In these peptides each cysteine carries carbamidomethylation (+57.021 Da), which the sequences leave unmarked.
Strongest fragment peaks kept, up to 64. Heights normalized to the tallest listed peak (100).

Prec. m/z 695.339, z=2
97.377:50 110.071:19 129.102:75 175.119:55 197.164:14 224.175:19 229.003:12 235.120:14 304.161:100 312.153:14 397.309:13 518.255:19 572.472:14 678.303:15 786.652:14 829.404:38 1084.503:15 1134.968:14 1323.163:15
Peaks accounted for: 304.16 [y2] | 175.12 [y1] | 829.40 [y7] | 224.18 [b2-H2O] | 518.26 [y4] | 312.15 [internal PVD]
Candidate sequences: {"KLDGM(+15.99)PVDVDER": 0.90}
PTMs: oxidation on M5 | Cleavages seen: 4 of 11 | Protein match: Dynein axonemal light chain 1 (LC1, Q9XHH2) | Species: Chlamydomonas reinhardtii | Measured neutral mass: 1388.663 Da | Order not shown by the fragments: K1-M5, P6-D8, V9-D10

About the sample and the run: Taxonomy: Chlamydomonas reinhardtii. Isolated cilia lysed in Tris/SDS buffer with sonication, 60 µg protein digested with trypsin and desalted; nano-LC on a 50 cm C18 column, Q Exactive HF, in-source collision-induced dissociation MS/MS for N-glycopeptide identification. Sample conditions: strain: M32; genotype: wild type; material: isolated cilia. Digestion protease: trypsin. Acquisition: HCD on Q Exactive HF.